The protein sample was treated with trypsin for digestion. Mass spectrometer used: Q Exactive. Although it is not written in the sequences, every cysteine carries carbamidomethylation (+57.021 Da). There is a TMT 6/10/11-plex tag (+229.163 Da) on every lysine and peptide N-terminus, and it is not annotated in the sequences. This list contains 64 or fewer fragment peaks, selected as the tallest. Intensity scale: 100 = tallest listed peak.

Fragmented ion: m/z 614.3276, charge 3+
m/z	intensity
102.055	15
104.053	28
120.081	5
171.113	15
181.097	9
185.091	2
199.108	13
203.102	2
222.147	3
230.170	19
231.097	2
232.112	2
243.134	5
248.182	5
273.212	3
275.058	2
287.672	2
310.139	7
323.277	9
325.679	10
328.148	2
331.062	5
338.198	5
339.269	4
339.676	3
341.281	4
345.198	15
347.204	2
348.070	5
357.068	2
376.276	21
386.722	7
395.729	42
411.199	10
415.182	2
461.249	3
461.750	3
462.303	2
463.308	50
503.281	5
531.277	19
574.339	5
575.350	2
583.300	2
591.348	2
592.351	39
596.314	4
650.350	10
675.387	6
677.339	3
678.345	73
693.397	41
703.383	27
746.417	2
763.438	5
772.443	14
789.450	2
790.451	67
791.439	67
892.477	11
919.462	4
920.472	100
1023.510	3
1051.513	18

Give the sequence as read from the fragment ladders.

At charge 3+, a precursor m/z of 614.3276 gives a neutral mass of 1839.961 Da.

y ions, from the C-terminus, starting at water plus a proton (19.018):
y1 376.276: +357.258 = K(+229.16)
y2 463.308: +87.032 = S
y3 592.351: +129.043 = E
y4 693.397: +101.046 = T
y5 790.451: +97.054 = P
What remains between the final y ion and the whole peptide (MH+)? 1050.52 = a gap of unknown composition

b series | from N-terminus | start H+ (1.007):
b1 345.198: +344.191 = D with the terminal +229.16
b2 531.277: +186.079 = W
b3 678.345: +147.068 = F
b5 920.472: +242.127 = a gap (could be E + L/I, in either order)
b6 1051.513: +131.041 = M

Together the steps give DWF[242.127 Da]MPTESK, with each open stretch written as its mass.

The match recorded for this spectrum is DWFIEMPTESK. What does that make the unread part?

IE weighs 242.127, for the gap of 242.127.
Whole peptide: calculated 1839.948 Da, measured 1839.961.

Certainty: 90%
Matched peaks: Imm-E 102.06; Imm-M 104.05; Imm-F 120.08; int(PT-CO) 171.11; int(PT-H2O) 181.10; int(PT) 199.11; int(TE-CO) 203.10; whole tag 230.17; int(TE) 231.10; int(IE) 243.13; y3-H2O(2+) 287.67; int(PTE-H2O) 310.14; int(PTE) 328.15; y4-H2O(2+) 338.20; b1 345.20; y4(2+) 347.20; y1 376.28; y5-H2O(2+) 386.72; y5(2+) 395.73; int(PTES) 415.18; y6(2+) 461.25; y6(2+)+i 461.75; y2 463.31; a2 503.28; b2 531.28; y3-H2O 574.34; y3 592.35; a3 650.35; y4-H2O 675.39; b3 678.35; y4 693.40; y5-H2O 772.44; y5 790.45; a5 892.48; b5 920.47; b6 1051.51